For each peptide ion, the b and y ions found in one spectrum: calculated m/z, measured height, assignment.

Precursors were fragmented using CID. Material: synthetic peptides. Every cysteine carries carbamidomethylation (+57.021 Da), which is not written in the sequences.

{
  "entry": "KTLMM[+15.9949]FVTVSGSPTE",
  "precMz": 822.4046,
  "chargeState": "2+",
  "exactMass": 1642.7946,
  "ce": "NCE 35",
  "peakList": [[230.1499, 1, "b2"], [249.1081, 29, "y2"], [343.2340, 10, "b3"], [346.1609, 520, "y3"], [433.1929, 70, "y4"], [434.2270, 5, "b7²⁺"], [474.2745, 23, "b4"], [484.7508, 79, "b8²⁺"], [490.2144, 64, "y5"], [534.2850, 18, "b9²⁺"], [577.2464, 526, "y6"], [606.3118, 14, "b11²⁺"], [621.3099, 54, "b5"], [649.8278, 47, "b12²⁺"], [676.3148, 147, "y7"], [698.3542, 39, "b13²⁺"], [748.8780, 308, "b14²⁺"], [768.3783, 90, "b6"], [777.3625, 379, "y8"], [867.4467, 470, "b7"], [876.4309, 45, "y9"], [968.4944, 164, "b8"], [1023.4993, 46, "y10"], [1067.5627, 959, "b9"], [1154.5948, 217, "b10"], [1170.5347, 41, "y11"], [1211.6163, 76, "b11"], [1298.6483, 999, "b12"], [1301.5752, 31, "y12"], [1414.6593, 12, "y13"], [1496.7488, 6, "b14"], [1515.7069, 3, "y14"]]
}

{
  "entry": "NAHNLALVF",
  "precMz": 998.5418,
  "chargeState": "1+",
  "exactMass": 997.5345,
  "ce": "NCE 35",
  "peakList": [[323.1462, 4, "b3"], [378.2387, 1, "y3"], [437.1891, 16, "b4"], [449.2758, 1, "y4"], [550.2732, 69, "b5"], [562.3599, 1, "y5"], [621.3104, 136, "b6"], [676.4028, 5, "y6"], [734.3944, 309, "b7"], [813.4617, 96, "y7"], [833.4628, 999, "b8"]]
}

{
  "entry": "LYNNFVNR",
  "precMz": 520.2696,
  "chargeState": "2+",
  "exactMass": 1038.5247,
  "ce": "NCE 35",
  "peakList": [[175.1190, 36, "y1"], [268.1530, 1, "y4²⁺"], [277.1547, 225, "b2"], [289.1619, 174, "y2"], [325.1745, 2, "y5²⁺"], [382.1959, 40, "y6²⁺"], [388.2303, 325, "y3"], [391.1976, 63, "b3"], [463.7276, 94, "y7²⁺"], [505.2405, 69, "b4"], [535.2987, 151, "y4"], [649.3416, 177, "y5"], [652.3090, 108, "b5"], [751.3774, 42, "b6"], [763.3846, 999, "y6"], [865.4203, 21, "b7"], [926.4479, 71, "y7"]]
}

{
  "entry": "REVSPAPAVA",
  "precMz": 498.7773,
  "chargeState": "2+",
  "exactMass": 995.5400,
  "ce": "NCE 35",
  "peakList": [[189.1234, 30, "y2"], [260.1605, 2, "y3"], [285.1557, 2, "b5²⁺"], [286.1510, 2, "b2"], [357.2133, 139, "y4"], [369.2007, 17, "b7²⁺"], [385.2194, 15, "b3"], [404.7192, 120, "b8²⁺"], [428.2504, 17, "y5"], [454.2534, 999, "b9²⁺"], [472.2514, 25, "b4"], [525.3031, 12, "y6"], [569.3042, 1, "b5"], [612.3351, 7, "y7"], [640.3413, 157, "b6"], [711.4036, 2, "y8"], [737.3940, 5, "b7"], [808.4312, 117, "b8"], [840.4462, 1, "y9"], [907.4996, 5, "b9"]]
}

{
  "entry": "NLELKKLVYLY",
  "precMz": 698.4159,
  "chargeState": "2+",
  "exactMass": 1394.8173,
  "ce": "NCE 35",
  "peakList": [[228.1343, 411, "b2"], [295.1652, 269, "y2"], [357.1768, 559, "b3"], [420.2711, 11, "b7²⁺"], [458.2286, 134, "y3"], [463.7891, 4, "y7²⁺"], [470.2609, 272, "b4"], [520.3312, 70, "y8²⁺"], [551.3370, 193, "b9²⁺"], [557.2970, 48, "y4"], [584.8525, 440, "y9²⁺"], [598.3559, 130, "b5"], [607.8790, 651, "b10²⁺"], [641.3945, 196, "y10²⁺"], [670.3810, 79, "y5"], [726.4509, 127, "b6"], [798.4760, 319, "y6"], [839.5349, 268, "b7"], [926.5710, 416, "y7"], [938.6033, 999, "b8"], [1039.6550, 413, "y8"], [1101.6666, 465, "b9"], [1168.6976, 264, "y9"], [1214.7507, 38, "b10"], [1281.7817, 3, "y10"]]
}

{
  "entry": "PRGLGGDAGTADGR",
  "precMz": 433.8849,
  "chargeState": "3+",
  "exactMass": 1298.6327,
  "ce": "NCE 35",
  "peakList": [[175.1190, 3, "y1"], [209.6059, 22, "y4²⁺"], [232.1404, 450, "y2"], [241.1477, 3, "b5²⁺"], [254.1611, 33, "b2"], [260.1297, 153, "y5²⁺"], [288.6404, 154, "y6²⁺"], [311.1826, 2, "b3"], [324.1590, 59, "y7²⁺"], [327.1719, 623, "b7²⁺"], [347.1674, 381, "y3"], [362.6905, 859, "b8²⁺"], [391.2012, 421, "b9²⁺"], [410.1832, 45, "y9²⁺"], [418.2045, 999, "y4"], [438.6939, 2, "y10²⁺"], [441.7250, 72, "b10²⁺"], [477.2436, 246, "b11²⁺"], [481.2881, 19, "b5"], [495.2360, 7, "y11²⁺"], [519.2521, 308, "y5"], [523.7467, 13, "y12²⁺"], [534.7571, 433, "b12²⁺"], [538.3096, 54, "b6"], [563.2678, 10, "b13²⁺"], [576.2736, 696, "y6"], [601.7972, 21, "y13²⁺"], [647.3107, 117, "y7"], [653.3365, 365, "b7"], [724.3737, 208, "b8"], [781.3951, 119, "b9"], [819.3591, 3, "y9"], [876.3806, 3, "y10"], [882.4428, 12, "b10"]]
}

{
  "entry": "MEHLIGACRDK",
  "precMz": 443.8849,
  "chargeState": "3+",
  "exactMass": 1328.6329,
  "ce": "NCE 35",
  "peakList": [[147.1128, 17, "y1"], [256.1203, 2, "b4²⁺"], [261.0904, 82, "b2"], [262.1397, 10, "y2"], [289.6394, 12, "y4²⁺"], [312.6623, 3, "b5²⁺"], [325.1580, 12, "y5²⁺"], [341.1731, 4, "b6²⁺"], [353.6687, 62, "y6²⁺"], [376.6916, 4, "b7²⁺"], [398.1493, 58, "b3"], [410.2107, 58, "y7²⁺"], [418.2408, 8, "y3"], [456.7069, 2, "b8²⁺"], [466.7527, 182, "y8²⁺"], [511.2333, 33, "b4"], [535.2822, 999, "y9²⁺"], [578.2715, 36, "y4"], [592.2710, 108, "b10²⁺"], [599.8035, 428, "y10²⁺"], [624.3174, 21, "b5"], [649.3086, 11, "y5"], [681.3389, 9, "b6"], [706.3301, 59, "y6"], [752.3760, 5, "b7"], [819.4141, 44, "y7"], [912.4066, 1, "b8"], [932.4982, 10, "y8"]]
}

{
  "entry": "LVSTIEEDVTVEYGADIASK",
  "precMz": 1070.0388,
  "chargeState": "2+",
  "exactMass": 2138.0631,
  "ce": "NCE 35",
  "peakList": [[300.1918, 2, "b3"], [305.1819, 18, "y3"], [401.2395, 2, "b4"], [418.2660, 39, "y4"], [514.3235, 35, "b5"], [533.2930, 53, "y5"], [577.2904, 2, "y11²⁺"], [604.3301, 57, "y6"], [643.3661, 26, "b6"], [661.3515, 296, "y7"], [684.3381, 2, "y13²⁺"], [748.8594, 2, "y14²⁺"], [772.4087, 41, "b7"], [813.3807, 7, "y15²⁺"], [824.4149, 485, "y8"], [887.4357, 117, "b8"], [920.4465, 21, "y17²⁺"], [953.4575, 999, "y9"], [963.9626, 42, "y18²⁺"], [986.5041, 148, "b9"], [1013.4968, 9, "y19²⁺"], [1052.5259, 412, "y10"], [1087.5518, 53, "b10"], [1153.5735, 694, "y11"], [1186.6201, 101, "b11"], [1252.6420, 162, "y12"], [1315.6627, 117, "b12"], [1367.6689, 215, "y13"], [1478.7261, 97, "b13"], [1496.7115, 172, "y14"], [1535.7476, 28, "b14"], [1606.7847, 38, "b15"], [1625.7540, 294, "y15"], [1721.8116, 39, "b16"], [1738.8381, 44, "y16"], [1834.8956, 92, "b17"], [1839.8859, 15, "y17"], [1905.9327, 63, "b18"], [1926.9178, 23, "y18"], [1992.9648, 21, "b19"]]
}